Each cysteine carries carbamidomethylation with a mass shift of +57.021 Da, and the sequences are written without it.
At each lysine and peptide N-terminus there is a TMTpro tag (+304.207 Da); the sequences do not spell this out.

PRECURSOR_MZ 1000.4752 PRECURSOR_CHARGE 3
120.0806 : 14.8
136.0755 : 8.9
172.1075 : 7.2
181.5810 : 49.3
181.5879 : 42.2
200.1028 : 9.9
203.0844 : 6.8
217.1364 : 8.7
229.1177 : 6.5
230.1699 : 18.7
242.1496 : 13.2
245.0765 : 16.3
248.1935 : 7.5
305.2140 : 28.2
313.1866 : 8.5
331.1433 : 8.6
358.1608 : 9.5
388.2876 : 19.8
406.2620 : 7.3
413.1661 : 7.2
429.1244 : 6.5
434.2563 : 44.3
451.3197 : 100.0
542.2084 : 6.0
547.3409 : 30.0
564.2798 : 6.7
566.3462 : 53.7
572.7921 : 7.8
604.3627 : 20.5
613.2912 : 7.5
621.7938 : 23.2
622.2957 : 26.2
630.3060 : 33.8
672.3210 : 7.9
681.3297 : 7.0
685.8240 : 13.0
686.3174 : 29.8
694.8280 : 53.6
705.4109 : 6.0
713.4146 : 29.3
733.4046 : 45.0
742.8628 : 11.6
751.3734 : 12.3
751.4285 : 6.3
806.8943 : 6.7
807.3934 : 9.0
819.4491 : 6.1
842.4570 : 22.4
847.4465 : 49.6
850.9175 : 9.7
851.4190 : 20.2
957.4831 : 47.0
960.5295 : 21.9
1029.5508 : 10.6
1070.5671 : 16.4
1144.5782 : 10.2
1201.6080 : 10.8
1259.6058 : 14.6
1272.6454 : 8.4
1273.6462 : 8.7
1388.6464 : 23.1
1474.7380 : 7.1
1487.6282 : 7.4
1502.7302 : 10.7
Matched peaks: 451.3197 (y1 +K); 566.3462 (y2 +D); 713.4146 (y3 +F); 842.4570 (y4 +E); 957.4831 (y5 +D); 1070.5671 (y6 +I); 1201.6080 (y7 +M); 1272.6454 (y8 +A); 434.2563 (b1 +E); 547.3409 (b2 +L); 604.3627 (b3 +G); 733.4046 (b4 +E); 847.4465 (b5 +N); 960.5295 (b6 +L); 1029.5508 (b7-98); 1144.5782 (b8-98); 1259.6058 (b9-98); 1388.6464 (b10-98); 406.2620 (a1); 705.4109 (a4); 819.4491 (a5); 172.1075 (internal-QA-28); 200.1028 (internal-QA); 203.0844 (internal-AM); 229.1177 (internal-ID); 242.1496 (internal-LQ); 245.0765 (internal-DE); 313.1866 (internal-LQA); 331.1433 (internal-QAM); 358.1608 (internal-DEL); 120.0806 (F immonium); 305.2140 (cleaved tag); 1273.6462 (y8 iso1)
Leading candidate: ELGENLS(ph)DDELQAMIDEFDK - confident, 99%
Modified residues: phosphorylation on S7
Elemental formula: C113[13C]14H202N25[15N]4O49PS
Calculated mass: 2998.4016 Da
Bonds covered: 14 of 19
Neutral mass: 2998.404 Da
Order not shown by the fragments: S7-Q12

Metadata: Organism: Plasmodium falciparum 3D7. Conditions of this sample: strain: 3D7; material: schizonts; treatment: compound 2 for 2 h then washout for 15 min; extract: phosphopeptides (SMOAC TiO2 and Fe-NTA), high pH reversed-phase fraction; tmt mix: PKG-GFP control, pkg T695A and pkg T695E lines (rapamycin treated), 3 biological x 2 technical replicates; fraction: 4. Proteolytic enzyme: trypsin. Measured on Orbitrap Eclipse (HCD).